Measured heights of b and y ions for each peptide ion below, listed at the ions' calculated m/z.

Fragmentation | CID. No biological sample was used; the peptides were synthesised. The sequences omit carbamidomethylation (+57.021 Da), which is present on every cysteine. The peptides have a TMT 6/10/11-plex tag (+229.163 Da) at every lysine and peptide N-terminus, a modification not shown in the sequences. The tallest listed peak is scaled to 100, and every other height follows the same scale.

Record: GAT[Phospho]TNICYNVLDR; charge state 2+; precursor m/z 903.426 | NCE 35
[287.19, 4.0] b1,[290.15, 1.0] y2,[358.23, 9.0] b2,[403.23, 5.0] y3,[502.30, 3.0] y4
[539.24, 7.0] b3,[616.34, 11.0] y5,[640.29, 2.0] b4,[754.33, 8.0] b5,[760.33, 2.0] y12(2+)
[779.40, 13.0] y6,[867.42, 23.0] b6,[939.44, 28.0] y7,[1027.45, 5.0] b7,[1052.52, 17.0] y8
[1166.56, 20.0] y9,[1190.51, 5.0] b8,[1267.61, 100.0] y10,[1304.55, 5.0] b9,[1403.62, 8.0] b10
[1448.62, 2.0] y11,[1516.71, 6.0] b11,[1631.73, 22.0] b12

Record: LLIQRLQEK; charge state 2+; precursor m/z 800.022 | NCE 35
[343.25, 50.0] b1,[376.28, 92.0] y1,[427.29, 3.0] b5(2+),[451.78, 2.0] y5(2+),[456.34, 67.0] b2
[505.32, 49.0] y2,[515.81, 7.0] y6(2+),[547.87, 8.0] b7(2+),[569.42, 35.0] b3,[572.36, 13.0] y7(2+)
[612.39, 40.0] b8(2+),[628.90, 17.0] y8(2+),[633.38, 30.0] y3,[697.48, 25.0] b4,[746.46, 66.0] y4
[853.58, 31.0] b5,[902.56, 15.0] y5,[966.67, 17.0] b6,[1030.62, 35.0] y6,[1094.72, 36.0] b7
[1143.70, 60.0] y7,[1223.77, 100.0] b8,[1256.79, 50.0] y8

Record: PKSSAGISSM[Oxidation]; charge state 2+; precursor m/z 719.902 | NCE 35
[253.09, 4.0] y2,[340.12, 7.0] y3,[453.20, 4.0] y4,[465.29, 12.0] b5(2+),[493.81, 36.0] b6(2+)
[510.22, 6.0] y5,[550.35, 93.0] b7(2+),[556.79, 7.0] y9(2+),[581.26, 6.0] y6,[593.86, 89.0] b8(2+)
[637.38, 100.0] b9(2+),[668.29, 5.0] y7,[684.48, 13.0] b2,[755.32, 2.0] y8,[771.51, 6.0] b3
[858.54, 8.0] b4,[929.58, 13.0] b5,[986.60, 8.0] b6,[1099.69, 24.0] b7,[1186.72, 9.0] b8
[1273.75, 5.0] b9